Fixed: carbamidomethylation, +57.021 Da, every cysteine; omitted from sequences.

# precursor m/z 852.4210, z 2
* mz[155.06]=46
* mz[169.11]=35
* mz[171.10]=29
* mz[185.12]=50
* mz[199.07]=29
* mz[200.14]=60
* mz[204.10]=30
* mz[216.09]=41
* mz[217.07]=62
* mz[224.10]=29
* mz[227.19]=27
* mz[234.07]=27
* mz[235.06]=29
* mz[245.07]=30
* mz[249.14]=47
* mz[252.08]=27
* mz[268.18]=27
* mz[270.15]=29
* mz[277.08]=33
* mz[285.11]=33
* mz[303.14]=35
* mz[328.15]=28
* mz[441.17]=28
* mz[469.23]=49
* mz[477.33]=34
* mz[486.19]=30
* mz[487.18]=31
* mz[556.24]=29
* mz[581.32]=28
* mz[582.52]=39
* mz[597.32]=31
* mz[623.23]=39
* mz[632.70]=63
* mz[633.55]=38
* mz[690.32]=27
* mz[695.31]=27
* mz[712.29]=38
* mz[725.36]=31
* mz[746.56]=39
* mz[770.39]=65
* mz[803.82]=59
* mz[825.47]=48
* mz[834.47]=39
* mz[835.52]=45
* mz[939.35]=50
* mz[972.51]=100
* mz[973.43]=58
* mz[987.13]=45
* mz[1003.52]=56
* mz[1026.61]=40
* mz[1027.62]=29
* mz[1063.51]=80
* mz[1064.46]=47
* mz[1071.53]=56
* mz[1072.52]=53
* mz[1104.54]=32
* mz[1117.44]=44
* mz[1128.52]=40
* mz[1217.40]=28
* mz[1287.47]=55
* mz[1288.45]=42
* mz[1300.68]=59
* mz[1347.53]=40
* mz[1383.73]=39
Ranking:
1) STSENNVFLDQSQVK[Label:13C(6)15N(2)], probability 0.99
Formula: C65[13C]6H114N18[15N]2O28
Error: +1.2 ppm
Backbone bonds with an ion: 7 of 14
Protein: Myoneurin (MYNN, Q9NPC7)
Protein positions: 55-69
Observed mass: 1702.827 Da
Residues whose order the peaks leave open: S1-N6, S12-V14
Peak annotations:
m/z 155.06: y1
m/z 171.10: b2-18
m/z 469.23: y4
m/z 597.32: y5
m/z 695.31: y6-17
m/z 712.29: y6
m/z 825.47: y7
m/z 972.51: y8
m/z 973.43: y8 13C
m/z 1071.53: y9
m/z 1217.40: b11-18

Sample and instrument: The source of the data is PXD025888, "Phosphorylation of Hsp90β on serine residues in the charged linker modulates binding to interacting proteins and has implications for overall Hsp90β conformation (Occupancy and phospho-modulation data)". Biological source: Homo sapiens. MS used: Orbitrap Fusion. Fragments were measured at unit resolution, so match them within 0.5 m/z.